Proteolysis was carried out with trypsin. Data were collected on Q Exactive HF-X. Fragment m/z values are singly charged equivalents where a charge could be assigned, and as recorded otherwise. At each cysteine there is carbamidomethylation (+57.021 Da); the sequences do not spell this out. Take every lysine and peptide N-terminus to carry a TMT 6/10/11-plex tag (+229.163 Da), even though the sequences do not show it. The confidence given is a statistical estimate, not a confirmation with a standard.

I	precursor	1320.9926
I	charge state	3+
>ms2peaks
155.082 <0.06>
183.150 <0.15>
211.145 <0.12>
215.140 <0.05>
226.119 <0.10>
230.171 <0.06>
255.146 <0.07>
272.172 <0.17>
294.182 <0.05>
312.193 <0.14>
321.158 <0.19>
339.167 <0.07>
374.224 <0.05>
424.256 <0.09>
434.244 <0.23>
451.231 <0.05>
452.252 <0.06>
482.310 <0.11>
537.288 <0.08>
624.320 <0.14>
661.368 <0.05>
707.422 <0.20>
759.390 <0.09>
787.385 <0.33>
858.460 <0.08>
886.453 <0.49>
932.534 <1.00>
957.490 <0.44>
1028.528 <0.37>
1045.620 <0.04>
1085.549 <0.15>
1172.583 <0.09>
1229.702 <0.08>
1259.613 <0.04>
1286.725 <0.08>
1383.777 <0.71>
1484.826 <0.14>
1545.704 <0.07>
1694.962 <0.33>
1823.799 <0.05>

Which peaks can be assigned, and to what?
272.172 → y2 +PR
482.310 → y4 +PI
707.422 → y6 +PQ
932.534 → y9 +PGA
1045.620 → y10 +I
1229.702 → y12 +PS
1286.725 → y13 +G
1383.777 → y14 +P
1484.826 → y15 +T
1694.962 → y17 +PI
374.224 → b2 +GS
537.288 → b3 +Y
624.320 → b4 +S
787.385 → b5 +Y
886.453 → b6 +V
957.490 → b7 +A
1028.528 → b8 +A
1085.549 → b9 +G
1172.583 → b10 +S
1259.613 → b11 +S
1545.704 → b14 +GND
1823.799 → b16 +YD
255.146 → y2-NH3
759.390 → a5
858.460 → a6
155.082 → internal PG
183.150 → internal PI-CO
211.145 → internal PI
215.140 → internal IT
226.119 → internal QP
294.182 → internal PIT-H2O
312.193 → internal PIT
339.167 → internal PGPS
451.231 → internal PGAPQ
452.252 → internal PGPSI
230.171 → tag ion

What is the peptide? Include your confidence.
GSYSYVAAGSSGNDYDLMAQPITPGPSIPGAPQPIPR, 0.99

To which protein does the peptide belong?
Lysine-specific histone demethylase 1A (KDM1A, O60341), residues 759 to 795.